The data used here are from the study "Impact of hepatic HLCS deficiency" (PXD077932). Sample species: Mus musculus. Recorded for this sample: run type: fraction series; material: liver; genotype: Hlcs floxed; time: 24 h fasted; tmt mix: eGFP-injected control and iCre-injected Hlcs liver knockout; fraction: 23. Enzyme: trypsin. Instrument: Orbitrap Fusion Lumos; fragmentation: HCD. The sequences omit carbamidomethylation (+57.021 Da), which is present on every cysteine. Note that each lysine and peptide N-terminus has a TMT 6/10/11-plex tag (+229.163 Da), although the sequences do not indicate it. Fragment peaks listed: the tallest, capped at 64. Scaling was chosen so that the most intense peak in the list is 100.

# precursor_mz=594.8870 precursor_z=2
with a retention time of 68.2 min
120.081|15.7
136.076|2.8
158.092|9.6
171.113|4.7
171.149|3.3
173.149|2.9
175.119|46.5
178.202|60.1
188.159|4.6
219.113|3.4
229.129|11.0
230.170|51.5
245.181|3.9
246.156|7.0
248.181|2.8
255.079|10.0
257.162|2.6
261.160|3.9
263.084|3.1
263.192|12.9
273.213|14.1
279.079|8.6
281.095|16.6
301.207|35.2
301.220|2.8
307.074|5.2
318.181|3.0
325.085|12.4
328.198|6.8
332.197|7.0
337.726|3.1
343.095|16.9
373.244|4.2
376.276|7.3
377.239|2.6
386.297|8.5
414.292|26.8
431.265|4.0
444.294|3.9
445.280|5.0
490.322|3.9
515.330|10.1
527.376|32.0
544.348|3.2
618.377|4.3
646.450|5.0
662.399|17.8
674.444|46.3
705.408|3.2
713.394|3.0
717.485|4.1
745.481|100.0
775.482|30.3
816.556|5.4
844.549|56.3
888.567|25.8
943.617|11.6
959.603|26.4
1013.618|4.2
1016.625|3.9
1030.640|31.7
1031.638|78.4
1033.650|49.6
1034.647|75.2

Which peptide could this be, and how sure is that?
1) AILFAVVAR (confidence 0.99)

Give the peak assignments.
120.081: immonium F | 158.092: y(1)-NH3 | 171.113: AV internal | 175.119: y(1) | 219.113: FA internal | 229.129: y(2)-NH3 | 230.170: intact tag | 246.156: y(2) | 261.160: LF internal | 273.213: a(1) | 301.207: b(1) | 318.181: FAV internal | 328.198: y(3)-NH3 | 332.197: LFA internal | 386.297: a(2) | 414.292: b(2) | 431.265: LFAV internal | 444.294: y(4) | 445.280: ILFA internal | 515.330: y(5) | 527.376: b(3) | 646.450: a(4) | 662.399: y(6) | 674.444: b(4) | 717.485: a(5) | 745.481: b(5) | 775.482: y(7) | 816.556: a(6) | 844.549: b(6) | 888.567: y(8) | 943.617: b(7)

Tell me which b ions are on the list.
b1, b2, b3, b4, b5, b6 and b7.

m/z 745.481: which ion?
m/z 745.481, ion b(5), the first 5 residues (AILFA), charge 1+.

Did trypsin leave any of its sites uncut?
There are none.

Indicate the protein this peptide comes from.
Vesicle-associated membrane protein 7 (Vamp7, P70280), residues 2 to 10.